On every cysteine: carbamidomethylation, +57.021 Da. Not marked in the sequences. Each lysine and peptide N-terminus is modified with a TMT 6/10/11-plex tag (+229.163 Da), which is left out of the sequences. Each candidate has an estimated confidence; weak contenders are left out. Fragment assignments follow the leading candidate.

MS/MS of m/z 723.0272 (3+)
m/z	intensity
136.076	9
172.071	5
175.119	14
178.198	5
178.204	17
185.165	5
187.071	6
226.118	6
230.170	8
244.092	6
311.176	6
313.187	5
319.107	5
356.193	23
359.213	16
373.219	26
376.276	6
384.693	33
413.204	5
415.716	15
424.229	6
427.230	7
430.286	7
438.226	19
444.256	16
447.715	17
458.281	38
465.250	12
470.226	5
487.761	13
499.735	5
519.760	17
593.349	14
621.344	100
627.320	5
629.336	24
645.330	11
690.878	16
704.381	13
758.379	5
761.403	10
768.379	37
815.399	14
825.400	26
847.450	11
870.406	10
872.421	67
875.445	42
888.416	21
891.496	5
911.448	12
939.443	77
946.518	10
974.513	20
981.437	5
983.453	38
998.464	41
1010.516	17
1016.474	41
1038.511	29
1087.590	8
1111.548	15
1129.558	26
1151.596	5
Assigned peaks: none
Match: not identified

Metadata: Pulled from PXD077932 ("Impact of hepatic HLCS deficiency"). The sample derives from Mus musculus. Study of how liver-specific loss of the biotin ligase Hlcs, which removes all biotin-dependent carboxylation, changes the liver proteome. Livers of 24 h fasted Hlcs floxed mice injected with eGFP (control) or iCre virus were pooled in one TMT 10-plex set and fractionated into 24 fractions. Sample conditions: run type: fraction series; material: liver; genotype: Hlcs floxed; time: 24 h fasted; tmt mix: eGFP-injected control and iCre-injected Hlcs liver knockout; fraction: 24. The proteins were cleaved with trypsin. MS2 spectra: HCD, acquired on Orbitrap Fusion Lumos.